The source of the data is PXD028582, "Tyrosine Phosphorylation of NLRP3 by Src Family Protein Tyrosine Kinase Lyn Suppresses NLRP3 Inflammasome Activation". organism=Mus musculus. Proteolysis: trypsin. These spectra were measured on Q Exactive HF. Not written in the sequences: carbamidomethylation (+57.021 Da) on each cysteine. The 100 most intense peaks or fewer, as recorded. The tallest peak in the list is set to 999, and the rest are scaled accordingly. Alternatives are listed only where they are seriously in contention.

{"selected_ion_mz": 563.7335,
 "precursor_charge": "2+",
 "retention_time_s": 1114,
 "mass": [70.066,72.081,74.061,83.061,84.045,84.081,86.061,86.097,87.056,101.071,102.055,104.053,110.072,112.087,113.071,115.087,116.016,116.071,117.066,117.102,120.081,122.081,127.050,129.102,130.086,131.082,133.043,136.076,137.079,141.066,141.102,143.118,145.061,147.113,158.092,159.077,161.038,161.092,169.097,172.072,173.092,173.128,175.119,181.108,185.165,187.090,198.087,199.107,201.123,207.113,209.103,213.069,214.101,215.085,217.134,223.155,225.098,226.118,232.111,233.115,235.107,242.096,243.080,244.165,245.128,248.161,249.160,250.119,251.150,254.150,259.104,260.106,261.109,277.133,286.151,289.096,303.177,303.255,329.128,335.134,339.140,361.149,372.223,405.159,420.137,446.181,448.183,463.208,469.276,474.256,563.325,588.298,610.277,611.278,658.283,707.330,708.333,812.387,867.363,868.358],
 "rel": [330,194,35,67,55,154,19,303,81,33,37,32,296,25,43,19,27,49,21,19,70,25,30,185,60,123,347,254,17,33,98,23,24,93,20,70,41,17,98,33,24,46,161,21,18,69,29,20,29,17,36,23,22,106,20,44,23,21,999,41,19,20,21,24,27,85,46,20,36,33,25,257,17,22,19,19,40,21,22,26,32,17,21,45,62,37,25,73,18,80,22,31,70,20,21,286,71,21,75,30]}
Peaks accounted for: [(175.119, "y1 +R"), (303.177, "y2 +Q"), (463.208, "y3 +C"), (610.277, "y4 +F"), (707.330, "y5 +P"), (867.363, "y6 +C"), (260.106, "b2 +CV"), (420.137, "b3 +C"), (158.092, "y1-NH3"), (286.151, "y2-NH3"), (446.181, "y3-NH3"), (242.096, "b2-H2O"), (133.043, "a1"), (232.111, "a2"), (217.134, "int. PF-CO"), (245.128, "int. PF"), (289.096, "int. CQ"), (405.159, "int. CPF"), (70.066, "imm(P)"), (72.081, "imm(V)"), (84.045, "imm(Q-NH3)"), (101.071, "imm(Q)"), (112.087, "imm(R-NH3)"), (120.081, "imm(F)"), (233.115, "a2 13C"), (261.109, "b2 13C"), (611.278, "y4 13C"), (708.333, "y5 13C"), (868.358, "y6 13C")]
Possible identities:
1) CVCPFCQR (confidence 99%)
PTMs: only the fixed ones | Molecular formula: C45H71N15O13S3 | Error: +0.6 ppm | Share of listed intensity explained: 49% | Cleavages seen: 6 of 7 | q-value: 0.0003 | From protein: E3 ubiquitin-protein ligase RNF125 (Rnf125, Q9D9R0) | Protein positions: 140-147 | Organism: Mus musculus | Precursor neutral mass: 1125.452 Da | Residues the ladder does not order: C1-V2